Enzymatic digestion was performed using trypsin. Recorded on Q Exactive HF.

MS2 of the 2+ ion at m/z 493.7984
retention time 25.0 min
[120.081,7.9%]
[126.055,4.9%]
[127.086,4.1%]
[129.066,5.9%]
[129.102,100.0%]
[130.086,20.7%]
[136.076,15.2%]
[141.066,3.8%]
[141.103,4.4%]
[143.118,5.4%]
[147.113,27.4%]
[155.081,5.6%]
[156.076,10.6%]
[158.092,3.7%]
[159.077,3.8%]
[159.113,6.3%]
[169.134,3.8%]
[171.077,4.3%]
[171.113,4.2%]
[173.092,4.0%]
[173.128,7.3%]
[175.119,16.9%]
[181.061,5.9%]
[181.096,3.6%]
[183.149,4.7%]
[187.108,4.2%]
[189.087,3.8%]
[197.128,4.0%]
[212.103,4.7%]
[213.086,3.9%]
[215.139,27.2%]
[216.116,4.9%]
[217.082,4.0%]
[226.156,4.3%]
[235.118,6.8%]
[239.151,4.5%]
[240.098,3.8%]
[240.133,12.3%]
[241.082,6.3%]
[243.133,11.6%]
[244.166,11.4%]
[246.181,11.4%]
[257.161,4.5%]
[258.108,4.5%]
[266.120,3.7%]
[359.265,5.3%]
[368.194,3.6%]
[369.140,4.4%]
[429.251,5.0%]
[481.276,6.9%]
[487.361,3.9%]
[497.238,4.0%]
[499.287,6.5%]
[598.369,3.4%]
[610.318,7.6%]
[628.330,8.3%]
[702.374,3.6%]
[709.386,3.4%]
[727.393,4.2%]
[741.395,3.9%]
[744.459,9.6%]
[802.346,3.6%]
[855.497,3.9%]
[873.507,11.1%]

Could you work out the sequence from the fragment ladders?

The precursor ion at m/z 493.7984 carries charge 2+, so its neutral mass is 985.582 Da.

y series | from C-terminus | start H2O + H+ (19.018):
y1 147.113: +128.095 = K
y2 246.181: +99.068 = V
y3 359.265: +113.084 = L/I
y4 487.361: +128.096 = K
y6 744.459: +257.098 = maybe A + W, or E + Q; order not shown
y7 873.507: +129.048 = E
Gap between the last y ion and the whole peptide (MH+): 113.08 = L/I

b ladder, starting at 1.007 for a proton, read from the N-terminus:
b2 243.133: +242.126 = maybe E + L/I, or K + N; order not shown
b 628.330: +385.197 = unidentified residues
From the final b ion to the full peptide (MH+, water subtracted): 340.25 = unidentified residues

Combined: LE<257.098>KLVK. These steps give only the mass of each gap. Each L may be isoleucine.

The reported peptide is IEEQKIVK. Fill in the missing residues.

257.098: EQ, 257.101 by calculation
The peptide's calculated mass is 985.581 Da.

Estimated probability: 0.99
Fragment annotation: 129.10: y1-H2O; 130.09: y1-NH3; 147.11: y1; 215.14: a2; 243.13: b2; 246.18: y2; 359.27: y3; 487.36: y4; 499.29: int EQKI; 610.32: b5-H2O; 628.33: b5; 744.46: y6; 855.50: y7-H2O; 873.51: y7